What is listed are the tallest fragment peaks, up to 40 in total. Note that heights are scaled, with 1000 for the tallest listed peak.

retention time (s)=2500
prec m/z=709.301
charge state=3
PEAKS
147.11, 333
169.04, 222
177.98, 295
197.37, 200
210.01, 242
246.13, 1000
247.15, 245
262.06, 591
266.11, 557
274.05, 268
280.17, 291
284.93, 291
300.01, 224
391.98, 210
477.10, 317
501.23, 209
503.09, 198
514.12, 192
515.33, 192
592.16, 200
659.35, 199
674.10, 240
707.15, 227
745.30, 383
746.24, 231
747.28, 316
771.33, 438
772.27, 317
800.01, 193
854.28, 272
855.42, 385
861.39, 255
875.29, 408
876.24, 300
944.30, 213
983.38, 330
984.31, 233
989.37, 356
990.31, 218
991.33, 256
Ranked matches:
1. (+43.01)-MVNNGHSFNVEFDDSQDK, 85%
Modified residues: carbamylation on the N-terminus
Molecular formula: C88H128N26O34S
Calculated mass: 2124.8807 Da
Intensity explained: 35%
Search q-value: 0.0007
Observed mass: 2124.881 Da
Order taken from the database: M1-V2, N3-G5, H6-V10, S15-Q16
Peak annotations:
y1	147.11
a2	246.13
y2	262.06
b2	274.05
b5(2+)	280.17
y4	477.10
b9-NH3(2+) or b9-H2O(2+)	514.12
y5	592.16
y6	707.15
y7	854.28
y8	983.38
y8 iso1	984.31

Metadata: Enzyme: trypsin. Tandem mass spectra were obtained by HCD. Fragment masses are of low resolution, good to about 0.5 m/z.